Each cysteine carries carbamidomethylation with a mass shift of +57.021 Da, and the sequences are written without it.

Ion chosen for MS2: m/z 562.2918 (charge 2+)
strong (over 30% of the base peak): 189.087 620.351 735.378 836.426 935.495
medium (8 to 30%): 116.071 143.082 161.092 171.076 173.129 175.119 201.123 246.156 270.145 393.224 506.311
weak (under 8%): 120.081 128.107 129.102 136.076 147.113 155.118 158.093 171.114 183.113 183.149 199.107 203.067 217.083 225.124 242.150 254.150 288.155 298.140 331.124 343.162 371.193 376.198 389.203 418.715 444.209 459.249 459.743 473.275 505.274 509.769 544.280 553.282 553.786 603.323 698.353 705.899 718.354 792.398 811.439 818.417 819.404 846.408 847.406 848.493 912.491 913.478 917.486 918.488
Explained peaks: F immonium = 120.081 | y1-NH3 = 158.093 | a2 = 161.092 | b2-H2O = 171.076 | int(TV-CO) = 173.129 | y1 = 175.119 | int(TV-H2O) = 183.113 | b2 = 189.087 | int(TV) = 201.123 | int(TD) = 217.083 | y2 = 246.156 | b3-H2O = 270.145 | b3 = 288.155 | int(TDN) = 331.124 | int(DNL) = 343.162 | b4-H2O = 371.193 | y3-NH3 = 376.198 | b4 = 389.203 | y3 = 393.224 | y7²⁺ = 418.715 | int(TDNL) = 444.209 | y8-H2O²⁺ = 459.249 | y4 = 506.311 | y9-H2O²⁺ = 509.769 | prec-H2O²⁺ = 553.282 | prec-H2O²⁺+i = 553.786 | y5-NH3 = 603.323 | y5 = 620.351 | y6-NH3 = 718.354 | y6 = 735.378 | y7-H2O = 818.417 | y7-NH3 = 819.404 | y7 = 836.426 | y8-H2O = 917.486 | y8-H2O+i = 918.488 | y8 = 935.495
Call: STVTDNLFAR
Reliability: 99%
Close rivals: none
PTMs: none; Theoretical neutral mass: 1122.5669 Da; Mass error: +1.9 ppm; Intensity explained: 82%; Protein match: PTS IIA-like nitrogen-regulatory protein PtsN (ptsN, A0AAW9D1Y1); Species: Burkholderia thailandensis

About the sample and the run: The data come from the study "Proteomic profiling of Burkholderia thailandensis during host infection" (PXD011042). The study's record names Homo sapiens and Burkholderia thailandensis. Cleaved with trypsin. Instrument of acquisition: Q Exactive.